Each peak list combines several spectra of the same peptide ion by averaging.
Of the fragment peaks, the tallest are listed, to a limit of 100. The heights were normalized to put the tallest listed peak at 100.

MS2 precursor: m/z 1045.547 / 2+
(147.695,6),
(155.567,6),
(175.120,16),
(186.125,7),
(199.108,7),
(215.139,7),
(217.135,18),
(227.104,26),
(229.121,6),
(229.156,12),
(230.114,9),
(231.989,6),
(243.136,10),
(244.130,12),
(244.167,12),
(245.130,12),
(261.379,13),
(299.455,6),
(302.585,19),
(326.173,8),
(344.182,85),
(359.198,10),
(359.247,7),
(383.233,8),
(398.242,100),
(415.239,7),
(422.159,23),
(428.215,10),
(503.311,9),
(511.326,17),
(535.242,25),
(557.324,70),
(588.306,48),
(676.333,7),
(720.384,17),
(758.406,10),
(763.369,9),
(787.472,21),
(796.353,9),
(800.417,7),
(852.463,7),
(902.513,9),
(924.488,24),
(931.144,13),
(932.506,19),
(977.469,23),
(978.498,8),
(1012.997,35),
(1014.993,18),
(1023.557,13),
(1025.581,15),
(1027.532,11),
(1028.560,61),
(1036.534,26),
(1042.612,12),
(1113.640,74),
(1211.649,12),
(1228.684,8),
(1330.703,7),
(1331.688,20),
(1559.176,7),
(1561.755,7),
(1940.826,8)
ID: LEFTGQSVDAPLLSETARR
Confidence in the match: 98%
Competing matches: none in contention
Mods: none | Theoretical neutral mass: 2089.0804 Da | Backbone bonds with an ion: 9 of 18 | Residues whose order the peaks leave open: L1-E2, F3-T4, G5-Q6, P11-E15, T16-R18
Peak assignments: y1 = 175.120, a2 = 215.139, b2 = 243.136, y4 = 503.311, y10++ = 557.324, b6 = 676.333, b7 = 763.369, y15++ = 800.417, y17++ = 924.488, b9 = 977.469, y9-NH3 = 1025.581, precursor-H2O++ = 1036.534, y9 = 1042.612, y10 = 1113.640, y11-NH3 = 1211.649, y11 = 1228.684

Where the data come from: Derived from Escherichia coli. For these spectra the fragmentation method was HCD.